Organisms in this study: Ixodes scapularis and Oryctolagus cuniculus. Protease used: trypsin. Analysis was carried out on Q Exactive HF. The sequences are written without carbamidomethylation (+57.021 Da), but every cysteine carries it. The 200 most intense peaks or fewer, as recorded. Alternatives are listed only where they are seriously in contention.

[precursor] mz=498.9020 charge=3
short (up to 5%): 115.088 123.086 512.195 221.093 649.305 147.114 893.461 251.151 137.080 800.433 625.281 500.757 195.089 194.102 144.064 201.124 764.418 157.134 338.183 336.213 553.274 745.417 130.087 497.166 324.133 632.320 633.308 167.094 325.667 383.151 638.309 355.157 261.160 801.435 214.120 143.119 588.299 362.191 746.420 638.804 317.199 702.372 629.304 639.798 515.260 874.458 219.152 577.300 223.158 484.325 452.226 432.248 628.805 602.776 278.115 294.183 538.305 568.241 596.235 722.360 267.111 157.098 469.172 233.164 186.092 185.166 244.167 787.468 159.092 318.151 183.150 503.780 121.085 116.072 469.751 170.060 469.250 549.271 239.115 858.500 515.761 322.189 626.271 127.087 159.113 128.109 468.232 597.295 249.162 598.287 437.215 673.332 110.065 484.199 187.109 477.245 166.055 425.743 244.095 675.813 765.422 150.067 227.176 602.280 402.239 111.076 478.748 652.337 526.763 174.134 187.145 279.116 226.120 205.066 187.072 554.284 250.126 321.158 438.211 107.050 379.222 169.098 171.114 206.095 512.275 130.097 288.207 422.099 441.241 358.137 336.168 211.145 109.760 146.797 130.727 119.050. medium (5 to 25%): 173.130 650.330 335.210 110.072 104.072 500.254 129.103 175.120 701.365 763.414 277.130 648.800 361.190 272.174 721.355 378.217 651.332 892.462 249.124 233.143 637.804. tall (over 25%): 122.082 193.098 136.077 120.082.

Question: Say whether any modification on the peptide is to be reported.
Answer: No.

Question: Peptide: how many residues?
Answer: 13 residues in total.

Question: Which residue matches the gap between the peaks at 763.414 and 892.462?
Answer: Gap of 129.048 observed, consistent with residue mass 129.043 for glutamate (E).

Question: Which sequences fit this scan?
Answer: GYGMGHELPTNYR
Reliability: almost certain, 99%

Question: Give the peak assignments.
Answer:
| m/z | ion |
|---|---|
| 175.12 | y1 +R |
| 338.18 | y2 +Y |
| 452.23 | y3 +N |
| 553.27 | y4 +T |
| 650.33 | y5 +P |
| 325.67 | y5++ |
| 763.41 | y6 +L |
| 892.46 | y7 +E |
| 515.26 | y8++ +H |
| 637.80 | y11++ +GMG |
| 221.09 | b2 +GY |
| 278.12 | b3 +G |
| 321.16 | y2-NH3 |
| 632.32 | y5-H2O |
| 633.31 | y5-NH3 |
| 628.81 | y11-H2O++ |
| 193.10 | a2 |
| 324.13 | GHE internal |
| 383.15 | GMGH internal |
| 437.22 | GHEL internal |
| 477.25 | HELP internal |
| 110.07 | imm. H |
| 136.08 | imm. Y |
| 111.08 | imm. H M+1 |
| 137.08 | imm. Y M+1 |
| 194.10 | a2 M+1 |
| 515.76 | y8++ M+1 |
| 629.30 | y11-H2O++ M+1 |
| 638.31 | y11++ M+1 |
| 651.33 | y5 M+1 |
| 652.34 | y5 M+2 |
| 764.42 | y6 M+1 |
| 765.42 | y6 M+2 |
| 893.46 | y7 M+1 |

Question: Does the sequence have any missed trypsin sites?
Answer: No.

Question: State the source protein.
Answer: Putative vitellogenin-1 (A0A4D5RGV6, Ixodes scapularis), residues 163 to 175.